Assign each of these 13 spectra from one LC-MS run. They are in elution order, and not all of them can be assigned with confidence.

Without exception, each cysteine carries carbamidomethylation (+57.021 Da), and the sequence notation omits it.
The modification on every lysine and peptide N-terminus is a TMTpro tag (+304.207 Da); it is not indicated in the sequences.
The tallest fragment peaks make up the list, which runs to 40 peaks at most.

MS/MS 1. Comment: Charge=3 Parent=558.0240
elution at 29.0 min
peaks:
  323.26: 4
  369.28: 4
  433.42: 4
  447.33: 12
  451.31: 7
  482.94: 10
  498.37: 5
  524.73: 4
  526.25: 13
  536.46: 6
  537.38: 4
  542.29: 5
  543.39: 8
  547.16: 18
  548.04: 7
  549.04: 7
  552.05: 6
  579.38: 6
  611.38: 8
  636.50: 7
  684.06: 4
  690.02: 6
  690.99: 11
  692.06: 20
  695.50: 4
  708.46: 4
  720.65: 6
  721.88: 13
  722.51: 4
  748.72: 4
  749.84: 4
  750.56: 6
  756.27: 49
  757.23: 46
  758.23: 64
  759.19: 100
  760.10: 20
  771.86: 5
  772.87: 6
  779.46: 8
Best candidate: KGVAEQK
Estimated probability: 90%
Chemical formula: C56[13C]21H133N13[15N]6O20
Intensity explained: 14%
Backbone bonds with an ion: 4 of 6
From protein: DNA-dependent protein kinase catalytic subunit (PRKDC, P78527)
Annotated peaks: 547.16: b5^2, 447.33: b3^2, 482.94: b4^2, 611.38: b6^2, 779.46: y4, 451.31: y1, 579.38: y2, 708.46: y3

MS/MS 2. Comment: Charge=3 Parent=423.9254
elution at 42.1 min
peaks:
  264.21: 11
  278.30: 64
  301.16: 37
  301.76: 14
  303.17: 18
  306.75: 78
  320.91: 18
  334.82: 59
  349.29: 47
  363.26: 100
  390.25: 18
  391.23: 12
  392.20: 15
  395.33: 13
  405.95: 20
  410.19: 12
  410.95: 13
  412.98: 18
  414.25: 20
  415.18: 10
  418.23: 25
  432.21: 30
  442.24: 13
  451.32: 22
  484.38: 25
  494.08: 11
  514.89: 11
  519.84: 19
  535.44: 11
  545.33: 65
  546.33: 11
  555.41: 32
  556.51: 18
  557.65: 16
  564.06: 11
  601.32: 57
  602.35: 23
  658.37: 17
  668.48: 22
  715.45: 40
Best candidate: IHGLLEAGR
Estimated probability: 99%
Chemical formula: C50[13C]7H97N15[15N]2O15
Intensity explained: 48%
Backbone bonds with an ion: 6 of 8
From protein: Spectrin beta chain, non-erythrocytic 2 (SPTBN2, O15020)
Annotated peaks: 363.26: b4^2, 306.75: b3^2, 545.33: y5, 278.30: b2^2, 715.45: y7, 555.41: b2, 432.21: y4, 484.38: b6^2, 519.84: b7^2, 303.17: y3, 658.37: y6, 410.95: b5-18^2, 546.33: y5 13C

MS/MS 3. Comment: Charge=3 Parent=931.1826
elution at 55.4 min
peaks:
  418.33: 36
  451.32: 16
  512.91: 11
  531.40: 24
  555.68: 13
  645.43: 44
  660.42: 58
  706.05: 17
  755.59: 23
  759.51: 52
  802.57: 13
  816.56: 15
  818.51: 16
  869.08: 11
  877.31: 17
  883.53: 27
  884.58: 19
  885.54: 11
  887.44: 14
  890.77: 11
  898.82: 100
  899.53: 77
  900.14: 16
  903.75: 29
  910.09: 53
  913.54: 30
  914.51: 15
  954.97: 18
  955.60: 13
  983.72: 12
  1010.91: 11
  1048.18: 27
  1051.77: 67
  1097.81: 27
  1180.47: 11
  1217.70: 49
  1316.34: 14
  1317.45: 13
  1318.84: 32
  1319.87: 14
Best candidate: GDKDGSLEVTGQLGEVM[Oxidation]K
Estimated probability: 99%
Chemical formula: C101[13C]21H206N24[15N]6O40S
Intensity explained: 26%
Backbone bonds with an ion: 9 of 17
From protein: Lon protease homolog, mitochondrial (LONP1, P36776)
Annotated peaks: 898.82: b12^2, 883.53: y5, 1097.81: b16^2, 1048.18: b15^2, 755.59: b9^2, 954.97: b13^2, 706.05: b8^2, 451.32: y1, 983.72: b14^2, 512.91: b4^2

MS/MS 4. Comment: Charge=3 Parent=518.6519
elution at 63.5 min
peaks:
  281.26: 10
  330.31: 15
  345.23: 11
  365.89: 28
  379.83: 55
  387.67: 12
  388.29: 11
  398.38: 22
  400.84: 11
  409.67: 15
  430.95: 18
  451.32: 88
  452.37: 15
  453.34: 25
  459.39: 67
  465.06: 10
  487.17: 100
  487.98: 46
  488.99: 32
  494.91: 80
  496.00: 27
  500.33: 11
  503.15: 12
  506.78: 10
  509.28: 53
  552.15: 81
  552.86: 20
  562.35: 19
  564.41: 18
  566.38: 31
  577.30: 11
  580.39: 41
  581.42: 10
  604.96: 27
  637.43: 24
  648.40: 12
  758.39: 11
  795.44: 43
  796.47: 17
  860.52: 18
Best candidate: DQLISELK
Estimated probability: 70%
Runners-up: LQLVESEK, 5%
Annotated peaks under the best match: 451.32: y1, 552.15: b7^2, 564.41: y2, 452.37: y1 13C, 387.67: b4^2

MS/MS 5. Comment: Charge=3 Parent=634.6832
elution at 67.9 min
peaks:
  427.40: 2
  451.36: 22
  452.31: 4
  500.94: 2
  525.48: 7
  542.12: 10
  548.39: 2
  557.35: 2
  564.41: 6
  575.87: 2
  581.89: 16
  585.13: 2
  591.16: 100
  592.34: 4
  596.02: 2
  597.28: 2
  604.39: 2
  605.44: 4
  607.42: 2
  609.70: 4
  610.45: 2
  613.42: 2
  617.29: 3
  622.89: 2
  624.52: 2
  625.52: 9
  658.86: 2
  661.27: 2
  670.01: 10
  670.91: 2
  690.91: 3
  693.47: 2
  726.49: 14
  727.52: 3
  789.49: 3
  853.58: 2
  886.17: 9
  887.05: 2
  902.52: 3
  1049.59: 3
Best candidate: DGLAQLM[Oxidation]CELK
Estimated probability: 90%
Chemical formula: C69[13C]14H142N16[15N]4O25S2
Intensity explained: 30%
Backbone bonds with an ion: 6 of 10
From protein: Bifunctional epoxide hydrolase 2 (EPHX2, P34913)
Annotated peaks: 451.36: y1, 726.49: b10^2, 670.01: b9^2, 525.48: b7^2, 564.41: y2, 452.31: y1 13C, 605.44: b8^2, 789.49: b5, 1049.59: b7, 902.52: b6, 427.40: y4^2, 557.35: y6^2, 500.94: y5^2, 693.47: y3

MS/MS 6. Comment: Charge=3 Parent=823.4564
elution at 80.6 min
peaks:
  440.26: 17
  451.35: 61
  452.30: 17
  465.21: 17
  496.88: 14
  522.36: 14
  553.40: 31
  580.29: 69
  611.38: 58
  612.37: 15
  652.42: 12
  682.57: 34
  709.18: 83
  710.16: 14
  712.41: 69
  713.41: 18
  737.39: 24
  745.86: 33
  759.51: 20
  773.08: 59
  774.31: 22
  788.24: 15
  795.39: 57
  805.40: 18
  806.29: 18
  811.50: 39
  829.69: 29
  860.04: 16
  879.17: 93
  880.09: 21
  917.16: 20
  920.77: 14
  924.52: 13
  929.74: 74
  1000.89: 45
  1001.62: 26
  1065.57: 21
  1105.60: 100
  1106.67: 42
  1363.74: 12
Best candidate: ETESQLLPDVGAIVTCK
Estimated probability: 90%
Chemical formula: C95[13C]14H184N22[15N]4O35S
Intensity explained: 69%
Backbone bonds with an ion: 10 of 16
From protein: Exosome complex component CSL4 (EXOSC1, Q9Y3B2)
Annotated peaks: 1105.60: b7, 879.17: b14^2, 709.18: b10^2, 929.74: b15^2, 712.41: y3, 451.35: y1, 773.08: b12^2, 611.38: y2, 795.39: y12^2, 1106.67: b7 13C, 811.50: y4, 682.57: y10^2, 829.69: b13^2, 737.39: b11^2, 713.41: y3 13C, 440.26: b5^2, 452.30: y1 13C, 612.37: y2 13C, 920.77: b15-18^2, 496.88: b6^2, 924.52: y5, 1363.74: y10

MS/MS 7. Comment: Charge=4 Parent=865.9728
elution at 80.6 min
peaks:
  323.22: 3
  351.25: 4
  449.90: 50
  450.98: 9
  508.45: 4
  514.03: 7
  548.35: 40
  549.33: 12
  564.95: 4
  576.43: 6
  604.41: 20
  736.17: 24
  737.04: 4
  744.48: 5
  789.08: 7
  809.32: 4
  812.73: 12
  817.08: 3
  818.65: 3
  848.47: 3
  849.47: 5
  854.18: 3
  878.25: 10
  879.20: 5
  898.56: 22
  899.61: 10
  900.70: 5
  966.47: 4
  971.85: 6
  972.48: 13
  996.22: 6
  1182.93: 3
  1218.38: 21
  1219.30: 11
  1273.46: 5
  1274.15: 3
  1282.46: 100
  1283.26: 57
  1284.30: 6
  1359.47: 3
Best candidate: QVAVAELLENVGQVNEHDGGAQPGPVPK
Estimated probability: 90%
Chemical formula: C139[13C]14H248N38[15N]4O48
Intensity explained: 60%
Backbone bonds with an ion: 7 of 27
From protein: Wolframin (WFS1, O76024)
Annotated peaks: 1282.46: b22^2, 449.90: y6^2, 548.35: y2, 736.17: b11^2, 898.56: y6, 1218.38: b21^2, 549.33: y2 13C, 899.61: y6 13C, 878.25: b14^2, 514.03: y7^2, 996.22: y17^2, 744.48: y4, 1359.47: b24^2, 1182.93: b20^2

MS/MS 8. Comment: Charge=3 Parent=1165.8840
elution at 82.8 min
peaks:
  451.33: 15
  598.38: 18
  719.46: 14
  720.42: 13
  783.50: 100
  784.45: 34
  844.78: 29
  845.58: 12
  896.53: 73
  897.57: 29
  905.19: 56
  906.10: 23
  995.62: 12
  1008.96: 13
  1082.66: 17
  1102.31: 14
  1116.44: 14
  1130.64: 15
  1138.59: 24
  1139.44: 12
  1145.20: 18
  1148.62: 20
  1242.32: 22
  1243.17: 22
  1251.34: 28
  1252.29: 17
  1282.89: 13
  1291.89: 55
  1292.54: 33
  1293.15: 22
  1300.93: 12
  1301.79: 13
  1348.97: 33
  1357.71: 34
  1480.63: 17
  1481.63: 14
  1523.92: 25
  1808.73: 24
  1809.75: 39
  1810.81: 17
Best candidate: ASPDGYDCYFDNVGGEFSNTVIGQM[Oxidation]K
Estimated probability: 90%
Chemical formula: C140[13C]14H229N33[15N]4O51S2
Intensity explained: 49%
Backbone bonds with an ion: 7 of 25
From protein: Prostaglandin reductase 1 (PTGR1, Q14914)
Annotated peaks: 783.50: y4, 896.53: y5, 905.19: b13^2, 784.45: y4 13C, 844.78: y13^2, 897.57: y5 13C, 1251.34: b20^2, 1808.73: b13, 1242.32: b20-18^2, 598.38: y2, 1480.63: b10, 451.33: y1, 1481.63: b10 13C, 1008.96: y16^2, 1300.93: b21^2 or y20^2, 995.62: y6

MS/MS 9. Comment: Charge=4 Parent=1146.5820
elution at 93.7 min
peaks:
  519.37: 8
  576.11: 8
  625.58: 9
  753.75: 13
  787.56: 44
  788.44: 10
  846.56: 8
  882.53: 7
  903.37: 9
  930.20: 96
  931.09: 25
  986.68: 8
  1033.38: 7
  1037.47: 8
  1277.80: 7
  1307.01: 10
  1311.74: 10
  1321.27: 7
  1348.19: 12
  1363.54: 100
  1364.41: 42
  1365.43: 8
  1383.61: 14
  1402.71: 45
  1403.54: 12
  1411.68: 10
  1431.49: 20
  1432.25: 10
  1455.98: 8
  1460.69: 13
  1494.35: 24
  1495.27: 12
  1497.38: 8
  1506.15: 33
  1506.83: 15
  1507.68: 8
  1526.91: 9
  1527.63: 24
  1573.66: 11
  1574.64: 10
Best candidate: RPAVLPLLELVGESGNNTSTDGSLPSTPPPAEEEEDELYR
Estimated probability: 60%
Annotated peaks: 1363.54: b24^2, 930.20: y16^2, 1402.71: b25-18^2 or y26^2, 787.56: y13^2, 1506.15: b27^2 or b11, 753.75: b11^2, 1573.66: y13, 1411.68: b25^2, 1307.01: b23^2, 1574.64: y13 13C, 986.68: y17^2, 846.56: b13^2

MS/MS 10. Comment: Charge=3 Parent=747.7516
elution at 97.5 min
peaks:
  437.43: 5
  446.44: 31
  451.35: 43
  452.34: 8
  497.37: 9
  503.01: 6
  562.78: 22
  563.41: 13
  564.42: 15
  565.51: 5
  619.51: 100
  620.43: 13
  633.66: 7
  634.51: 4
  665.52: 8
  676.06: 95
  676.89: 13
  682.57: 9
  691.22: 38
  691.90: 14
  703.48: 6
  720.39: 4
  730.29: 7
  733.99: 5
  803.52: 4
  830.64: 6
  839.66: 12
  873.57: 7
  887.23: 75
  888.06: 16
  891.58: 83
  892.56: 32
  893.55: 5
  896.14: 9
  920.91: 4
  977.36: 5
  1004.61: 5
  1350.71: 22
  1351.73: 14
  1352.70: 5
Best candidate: MEEVEAMLLPETLK
Estimated probability: 90%
Chemical formula: C87[13C]14H171N17[15N]4O30S2
Intensity explained: 77%
Backbone bonds with an ion: 7 of 13
From protein: Alpha-1-antichymotrypsin (SERPINA3, P01011)
Annotated peaks: 619.51: b8^2, 676.06: b9^2, 891.58: y5, 887.23: b13-18^2, 451.35: y1, 892.56: y5 13C, 446.44: y5^2, 562.78: b7^2, 1350.71: b9, 564.42: y2, 1351.73: b9 13C, 839.66: b12^2, 497.37: b6^2, 896.14: b13^2, 665.52: y3, 452.34: y1 13C, 873.57: y5-18, 503.01: y6^2, 1004.61: y6, 565.51: y2 13C

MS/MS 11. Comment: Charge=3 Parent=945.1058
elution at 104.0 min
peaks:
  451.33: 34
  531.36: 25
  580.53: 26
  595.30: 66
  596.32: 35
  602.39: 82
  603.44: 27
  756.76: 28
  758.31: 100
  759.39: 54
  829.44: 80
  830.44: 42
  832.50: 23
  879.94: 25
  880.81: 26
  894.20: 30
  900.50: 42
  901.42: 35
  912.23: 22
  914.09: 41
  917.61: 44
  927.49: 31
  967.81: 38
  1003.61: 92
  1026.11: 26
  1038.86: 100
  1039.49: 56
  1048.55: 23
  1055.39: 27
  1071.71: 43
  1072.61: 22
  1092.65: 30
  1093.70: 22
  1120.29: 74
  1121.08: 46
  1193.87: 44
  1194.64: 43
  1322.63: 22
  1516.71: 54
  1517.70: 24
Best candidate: LLAPDMFTESDDM[Oxidation]FAAYFDSAR
Estimated probability: 90%
Chemical formula: C120[13C]7H186N26[15N]2O41S2
Intensity explained: 55%
Backbone bonds with an ion: 9 of 21
From protein: Serine/threonine-protein kinase PRP4 homolog (PRP4K, Q13523)
Annotated peaks: 758.31: y6, 1038.86: b16^2, 602.39: b3, 829.44: y7, 1120.29: b17^2, 595.30: y5, 759.39: y6 13C, 1193.87: b18^2 or b8, 900.50: y8, 830.44: y7 13C, 967.81: b14^2, 927.49: b6-18, 894.20: b13^2, 1092.65: b7, 756.76: y13^2, 603.44: b3 13C, 531.36: b2, 1322.63: b9, 1093.70: b7 13C

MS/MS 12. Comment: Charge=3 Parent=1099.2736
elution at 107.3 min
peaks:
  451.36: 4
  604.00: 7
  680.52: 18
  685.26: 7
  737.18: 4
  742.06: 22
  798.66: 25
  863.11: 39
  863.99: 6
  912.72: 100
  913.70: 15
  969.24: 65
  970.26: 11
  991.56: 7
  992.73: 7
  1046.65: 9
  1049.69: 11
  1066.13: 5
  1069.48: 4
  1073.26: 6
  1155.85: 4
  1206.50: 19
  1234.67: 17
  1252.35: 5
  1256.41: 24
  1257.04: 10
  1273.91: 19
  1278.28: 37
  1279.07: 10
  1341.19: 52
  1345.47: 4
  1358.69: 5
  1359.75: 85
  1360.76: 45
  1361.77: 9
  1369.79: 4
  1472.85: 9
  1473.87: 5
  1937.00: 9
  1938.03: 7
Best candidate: DFPDVISGAYIIEVIPDTPAEAGGLK
Estimated probability: 90%
Chemical formula: C139[13C]14H241N29[15N]4O46
Intensity explained: 68%
Backbone bonds with an ion: 11 of 25
From protein: Serine protease HTRA1 (HTRA1, Q92743)
Annotated peaks: 912.72: b14^2, 1359.75: y11, 969.24: b15^2, 1360.76: y11 13C, 863.11: b13^2, 798.66: b12^2, 742.06: b11^2, 1273.91: b21^2, 1206.50: b9, 680.52: y11^2, 1046.65: y8, 1472.85: y12, 1937.00: b15, 604.00: b9^2, 991.56: b6, 1938.03: b15 13C, 685.26: b10^2, 1473.87: y12 13C, 1066.13: b17-18^2, 737.18: y12^2, 1369.79: b10, 451.36: y1

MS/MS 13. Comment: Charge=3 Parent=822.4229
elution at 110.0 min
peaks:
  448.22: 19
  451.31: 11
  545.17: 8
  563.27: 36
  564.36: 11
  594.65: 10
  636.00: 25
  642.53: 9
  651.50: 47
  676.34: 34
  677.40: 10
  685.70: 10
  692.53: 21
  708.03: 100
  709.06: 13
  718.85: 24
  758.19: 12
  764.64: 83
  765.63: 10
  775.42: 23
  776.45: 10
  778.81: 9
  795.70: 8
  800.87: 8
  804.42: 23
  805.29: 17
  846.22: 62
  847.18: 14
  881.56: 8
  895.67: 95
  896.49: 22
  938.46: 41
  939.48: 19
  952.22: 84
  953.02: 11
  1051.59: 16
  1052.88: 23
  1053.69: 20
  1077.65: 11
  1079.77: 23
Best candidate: NYFENTDILIYVIDSADR
Estimated probability: 90%
Chemical formula: C105[13C]7H170N24[15N]2O36
Intensity explained: 70%
Backbone bonds with an ion: 8 of 17
From protein: ADP-ribosylation factor-like protein 3 (ARL3, P36405)
Annotated peaks: 708.03: b9^2, 895.67: b12^2, 952.22: b13^2, 764.64: b10^2, 846.22: b11^2, 651.50: b8^2, 938.46: y8, 563.27: y5, 676.34: y6, 1079.77: b16-18^2, 775.42: y7, 804.42: y14^2, 448.22: y4, 939.48: y8 13C, 1051.59: y9, 677.40: y6 13C, 776.45: y7 13C

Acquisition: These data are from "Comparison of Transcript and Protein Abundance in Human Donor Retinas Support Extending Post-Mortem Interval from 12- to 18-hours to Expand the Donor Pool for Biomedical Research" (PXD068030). Sample from Homo sapiens. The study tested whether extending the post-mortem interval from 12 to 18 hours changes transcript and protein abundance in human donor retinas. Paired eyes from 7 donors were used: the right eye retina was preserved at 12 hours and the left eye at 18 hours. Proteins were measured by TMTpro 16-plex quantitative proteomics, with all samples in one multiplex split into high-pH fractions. Experimental condition: material: retina (macular punch inferior to fovea); mixed in multiplex: post-mortem interval 12 h and 18 h, 7 donors; fraction: high pH fraction 27% acetonitrile. The peptides result from digestion with trypsin. How were the spectra acquired? On Orbitrap Eclipse, using CID. Fragment tolerance: 0.5 m/z.